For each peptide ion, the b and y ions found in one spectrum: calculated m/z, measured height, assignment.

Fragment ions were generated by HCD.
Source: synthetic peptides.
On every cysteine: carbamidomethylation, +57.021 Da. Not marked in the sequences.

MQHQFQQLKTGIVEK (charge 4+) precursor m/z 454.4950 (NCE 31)
147.113 / 88 "y1",
188.116 / 3 "y3++",
260.106 / 9 "b2",
263.116 / 5 "b4++",
276.155 / 42 "y2",
323.692 / 6 "y6++",
336.650 / 9 "b5++",
375.224 / 55 "y3",
387.740 / 11 "y7++",
397.165 / 35 "b3",
400.679 / 11 "b6++",
430.919 / 3 "y11+++",
443.224 / 5 "b11+++",
444.282 / 12 "y8++",
464.708 / 6 "b7++",
488.308 / 6 "y4",
508.311 / 15 "y9++",
513.942 / 3 "b13+++",
519.291 / 30 "y13+++",
525.224 / 26 "b4",
545.329 / 44 "y5",
572.340 / 17 "y10++",
645.874 / 26 "y11++",
646.377 / 100 "y6",
664.332 / 27 "b11++",
672.292 / 14 "b5",
709.904 / 14 "y12++",
720.874 / 5 "b12++",
770.409 / 6 "b13++",
774.472 / 33 "y7",
778.433 / 3 "y13++",
800.351 / 9 "b6",
887.556 / 14 "y8",
928.409 / 6 "b7",
1015.615 / 5 "y9",
1041.493 / 5 "b8"

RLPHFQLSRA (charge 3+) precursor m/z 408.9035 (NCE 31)
246.156 / 2 "y2",
252.656 / 63 "b4++",
270.192 / 25 "b2",
326.190 / 10 "b5++",
333.188 / 21 "y3",
361.203 / 4 "y6++",
367.245 / 39 "b3",
390.219 / 15 "b6++",
429.733 / 6 "y7++",
446.272 / 67 "y4",
446.761 / 3 "b7++",
478.259 / 5 "y8++",
504.304 / 100 "b4",
574.331 / 85 "y5",
651.373 / 12 "b5",
721.399 / 64 "y6",
858.458 / 4 "y7"

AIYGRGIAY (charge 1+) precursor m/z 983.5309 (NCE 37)
182.081 / 21 "y1",
185.128 / 94 "b2",
253.118 / 37 "y2",
348.192 / 31 "b3",
405.213 / 26 "b4",
561.314 / 100 "b5",
579.325 / 27 "y5",
618.336 / 40 "b6",
636.346 / 42 "y6",
731.420 / 23 "b7",
799.410 / 19 "y7",
802.457 / 29 "b8",
912.494 / 5 "y8"

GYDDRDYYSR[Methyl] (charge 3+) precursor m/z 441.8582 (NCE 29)
189.135 / 10 "y1",
221.092 / 4 "b2",
276.167 / 7 "y2",
437.214 / 15 "y6++",
439.230 / 7 "y3",
494.728 / 36 "y7++",
552.241 / 100 "y8++",
602.293 / 5 "y4",
633.773 / 3 "y9++",
717.320 / 3 "y5",
722.274 / 3 "b6"

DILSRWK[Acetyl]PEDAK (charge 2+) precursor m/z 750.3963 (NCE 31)
147.113 / 27 "y1",
218.150 / 66 "y2",
229.118 / 15 "b2",
333.177 / 17 "y3",
342.202 / 3 "b3",
462.219 / 1 "y4",
471.264 / 3 "b7++",
559.272 / 65 "y5",
579.799 / 3 "y9++",
585.336 / 11 "b5",
636.341 / 11 "y10++",
677.344 / 2 "b11++",
692.883 / 30 "y11++",
729.378 / 8 "y6",
771.415 / 7 "b6",
915.457 / 5 "y7",
941.520 / 96 "b7",
1038.573 / 2 "b8",
1071.558 / 3 "y8",
1158.590 / 10 "y9",
1167.616 / 24 "b9",
1271.674 / 8 "y10",
1282.643 / 100 "b10",
1353.680 / 20 "b11"

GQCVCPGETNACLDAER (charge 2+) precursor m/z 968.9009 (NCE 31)
175.119 / 7 "y1",
186.087 / 10 "b2",
346.118 / 28 "b3",
375.199 / 14 "y3",
445.186 / 7 "b4",
666.796 / 12 "y12++",
746.811 / 9 "y13++",
763.340 / 9 "y6",
834.377 / 6 "y7",
948.420 / 8 "y8",
1049.468 / 19 "y9",
1178.511 / 6 "y10",
1235.532 / 9 "y11",
1332.585 / 100 "y12",
1492.615 / 35 "y13",
1591.684 / 8 "y14"

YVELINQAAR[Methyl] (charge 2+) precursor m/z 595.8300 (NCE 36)
189.135 / 17 "y1",
260.172 / 6 "y2",
263.139 / 52 "b2",
331.209 / 12 "y3",
392.182 / 32 "b3",
459.267 / 10 "y4",
505.266 / 6 "b4",
573.310 / 67 "y5",
686.394 / 61 "y6",
799.478 / 43 "y7",
928.521 / 100 "y8",
1027.589 / 9 "y9"

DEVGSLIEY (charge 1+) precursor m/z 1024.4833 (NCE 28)
245.077 / 40 "b2",
311.124 / 13 "y2",
344.145 / 35 "b3",
401.167 / 35 "b4",
424.208 / 8 "y3",
488.199 / 48 "b5",
601.283 / 100 "b6",
681.345 / 3 "y6",
714.367 / 43 "b7",
780.414 / 8 "y7",
843.409 / 15 "b8"

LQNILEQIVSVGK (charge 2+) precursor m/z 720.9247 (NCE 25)
147.113 / 3 "y1",
204.134 / 38 "y2",
242.150 / 88 "b2",
303.203 / 10 "y3",
356.193 / 58 "b3",
390.235 / 48 "y4",
469.277 / 43 "b4",
489.303 / 18 "y5",
582.361 / 13 "b5",
600.353 / 4 "y11++",
602.387 / 11 "y6",
664.383 / 12 "y12++",
711.404 / 9 "b6",
730.446 / 19 "y7",
839.462 / 5 "b7",
859.488 / 50 "y8",
952.546 / 8 "b8",
972.572 / 100 "y9",
1051.615 / 11 "b9",
1085.656 / 21 "y10",
1138.647 / 2 "b10",
1199.699 / 88 "y11",
1237.715 / 1 "b11"